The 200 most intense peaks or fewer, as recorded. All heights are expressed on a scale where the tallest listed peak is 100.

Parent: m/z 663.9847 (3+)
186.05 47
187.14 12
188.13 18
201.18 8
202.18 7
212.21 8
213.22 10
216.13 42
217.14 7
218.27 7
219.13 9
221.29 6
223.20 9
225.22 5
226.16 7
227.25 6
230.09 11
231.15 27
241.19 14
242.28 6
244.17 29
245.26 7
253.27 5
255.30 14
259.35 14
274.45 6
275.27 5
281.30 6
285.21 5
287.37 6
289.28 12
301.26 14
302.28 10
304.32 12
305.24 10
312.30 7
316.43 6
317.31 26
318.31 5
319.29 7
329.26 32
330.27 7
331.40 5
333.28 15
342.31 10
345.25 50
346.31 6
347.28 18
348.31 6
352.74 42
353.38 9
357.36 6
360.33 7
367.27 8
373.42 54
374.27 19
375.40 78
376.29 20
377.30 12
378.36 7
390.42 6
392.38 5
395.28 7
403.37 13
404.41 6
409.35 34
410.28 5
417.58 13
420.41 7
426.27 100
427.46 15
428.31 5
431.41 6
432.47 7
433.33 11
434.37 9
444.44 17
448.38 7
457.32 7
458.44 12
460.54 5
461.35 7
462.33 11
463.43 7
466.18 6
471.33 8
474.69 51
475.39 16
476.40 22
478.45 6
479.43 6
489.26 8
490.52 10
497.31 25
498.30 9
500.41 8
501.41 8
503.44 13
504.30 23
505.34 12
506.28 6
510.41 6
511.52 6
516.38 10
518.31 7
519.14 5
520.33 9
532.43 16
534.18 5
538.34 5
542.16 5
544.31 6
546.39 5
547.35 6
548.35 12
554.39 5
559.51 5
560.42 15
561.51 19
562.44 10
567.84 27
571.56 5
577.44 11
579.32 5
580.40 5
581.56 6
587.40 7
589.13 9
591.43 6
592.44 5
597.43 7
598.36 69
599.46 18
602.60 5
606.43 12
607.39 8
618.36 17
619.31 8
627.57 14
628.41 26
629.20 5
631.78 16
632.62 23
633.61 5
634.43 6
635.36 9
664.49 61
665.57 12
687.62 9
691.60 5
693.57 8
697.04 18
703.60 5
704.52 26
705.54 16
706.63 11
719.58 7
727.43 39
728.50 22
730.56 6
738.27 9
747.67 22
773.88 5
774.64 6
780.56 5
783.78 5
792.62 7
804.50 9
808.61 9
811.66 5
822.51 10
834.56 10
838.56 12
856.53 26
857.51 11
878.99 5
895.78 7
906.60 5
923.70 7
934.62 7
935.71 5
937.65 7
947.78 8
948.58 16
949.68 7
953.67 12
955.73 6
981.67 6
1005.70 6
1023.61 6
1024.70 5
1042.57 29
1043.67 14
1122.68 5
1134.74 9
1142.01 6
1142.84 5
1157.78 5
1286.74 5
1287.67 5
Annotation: 329.26: y3, 426.27: y4, 497.31: y5, 598.36: y6, 727.43: y7, 856.53: y8, 1042.57: y10, 579.32: y11^2, 461.35: b1, 518.31: b2, 704.52: b4, 352.74: b4^2, 948.58: b6, 474.69: b6^2, 503.44: b7^2, 567.84: b8^2, 632.62: b9^2, 697.04: b10^2, 747.67: b11^2, 500.41: b2-H2O, 501.41: b2-NH3, 433.33: a1, 427.46: y4 isotope, 498.30: y5 isotope, 599.46: y6 isotope, 728.50: y7 isotope, 857.51: y8 isotope, 949.68: b6 isotope, 1043.67: y10 isotope
Putative peptide: (+304.21)-RGADEDGEEETAPGPR (confidence 99%)
Mass error: -1.0 ppm
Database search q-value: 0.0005
Protein: Protein tweety homolog (Ttyh3, A0A0G2K0W3)
Location: 417-432
Order taken from the database: A3-D4, G14-R16

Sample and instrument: The origin of the sample is Rattus rattus. Sample details: material: INS-1E insulinoma cells; strain: INS-1E. Proteins were cut into peptides with trypsin. Tandem mass spectra were obtained on LTQ Orbitrap Velos by means of CID fragmentation. Fragment tolerance: 0.5 m/z.